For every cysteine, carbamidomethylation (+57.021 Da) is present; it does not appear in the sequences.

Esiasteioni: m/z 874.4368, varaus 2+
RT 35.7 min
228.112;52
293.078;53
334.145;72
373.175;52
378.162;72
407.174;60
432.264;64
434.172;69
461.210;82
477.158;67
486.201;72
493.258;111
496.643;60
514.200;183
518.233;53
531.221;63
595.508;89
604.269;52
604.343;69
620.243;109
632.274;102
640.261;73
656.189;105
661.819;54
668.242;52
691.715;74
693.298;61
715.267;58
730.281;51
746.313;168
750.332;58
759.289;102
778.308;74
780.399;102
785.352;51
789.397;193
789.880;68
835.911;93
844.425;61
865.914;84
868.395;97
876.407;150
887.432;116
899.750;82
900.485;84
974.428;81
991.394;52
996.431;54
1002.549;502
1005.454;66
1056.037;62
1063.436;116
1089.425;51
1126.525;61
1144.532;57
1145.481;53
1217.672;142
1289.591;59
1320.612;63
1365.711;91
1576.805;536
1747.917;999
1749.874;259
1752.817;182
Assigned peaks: y4 (432.264), y6 (604.343), y10 (1002.549), y15 (1576.805), b5 (531.221), b6 (632.274), b7 (746.313), b11 (1144.532), y15-NH3^2 (780.399), b5-NH3 (514.200), b11-H2O (1126.525), p-NH3^2 (865.914)
Candidates, best first:
1) GNPDFTNPSTIATGSLR (confidence 90%)
PTMs: none
Chemical formula: C74H118N22O27
Calculated monoisotopic mass: 1746.8537 Da
Precursor mass error: +3.1 ppm
Share of listed intensity explained: 28%
Cleavages seen: 6 of 16
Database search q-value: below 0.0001
Neutral mass: 1746.859 Da
Order taken from the database: G1-N2, P3-F5, P8-I11, A12-T13, G14-R17

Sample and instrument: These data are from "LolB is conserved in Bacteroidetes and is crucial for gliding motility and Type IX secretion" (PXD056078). The sample comes from Flavobacterium johnsoniae. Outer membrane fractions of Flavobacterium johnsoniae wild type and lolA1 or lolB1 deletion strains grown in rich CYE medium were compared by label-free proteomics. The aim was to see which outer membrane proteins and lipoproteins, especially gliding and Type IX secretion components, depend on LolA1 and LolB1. Enzyme: trypsin. The experiment used timsTOF Pro as its mass spectrometer.